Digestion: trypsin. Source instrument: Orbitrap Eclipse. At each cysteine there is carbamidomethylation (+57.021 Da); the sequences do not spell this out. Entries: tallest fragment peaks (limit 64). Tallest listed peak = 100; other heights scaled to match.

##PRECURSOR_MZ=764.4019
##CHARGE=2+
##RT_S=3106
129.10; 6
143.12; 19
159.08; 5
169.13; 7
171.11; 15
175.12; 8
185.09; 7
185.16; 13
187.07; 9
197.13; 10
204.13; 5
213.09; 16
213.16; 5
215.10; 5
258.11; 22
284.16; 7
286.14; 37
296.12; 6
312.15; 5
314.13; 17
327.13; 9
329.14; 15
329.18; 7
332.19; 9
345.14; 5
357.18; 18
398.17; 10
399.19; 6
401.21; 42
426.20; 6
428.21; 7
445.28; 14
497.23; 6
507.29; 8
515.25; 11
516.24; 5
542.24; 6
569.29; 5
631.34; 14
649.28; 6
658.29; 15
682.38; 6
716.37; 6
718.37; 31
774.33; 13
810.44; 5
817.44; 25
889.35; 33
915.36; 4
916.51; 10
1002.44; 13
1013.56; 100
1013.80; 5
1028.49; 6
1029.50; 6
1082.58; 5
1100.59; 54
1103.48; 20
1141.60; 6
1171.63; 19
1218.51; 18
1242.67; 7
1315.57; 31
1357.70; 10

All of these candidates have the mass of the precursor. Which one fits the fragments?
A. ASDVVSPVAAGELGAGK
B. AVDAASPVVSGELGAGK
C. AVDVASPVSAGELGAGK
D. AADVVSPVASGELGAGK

Which one? B, AVDAASPVVSGELGAGK.

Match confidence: 99%
Matched peaks: 204.13: y2 +GK; 332.19: y4 +GA; 445.28: y5 +L; 631.34: y7 +GE; 718.37: y8 +S; 817.44: y9 +V; 916.51: y10 +V; 1013.56: y11 +P; 507.29: y11 2+; 1100.59: y12 +S; 1171.63: y13 +A; 1242.67: y14 +A; 1357.70: y15 +D; 171.11: b2 +AV; 286.14: b3 +D; 357.18: b4 +A; 428.21: b5 +A; 515.25: b6 +S; 810.44: b9 +PVV; 129.10: y1-H2O; 1082.58: y12-H2O; 497.23: b6-H2O; 143.12: a2; 329.18: a4; 159.08: int(AS); 169.13: int(PV-CO); 185.09: int(SP); 187.07: int(DA); 197.13: int(PV); 215.10: int(VD); 258.11: int(DAA); 284.16: int(SPV); 345.14: int(DAAS); 569.29: int(PVVSGE)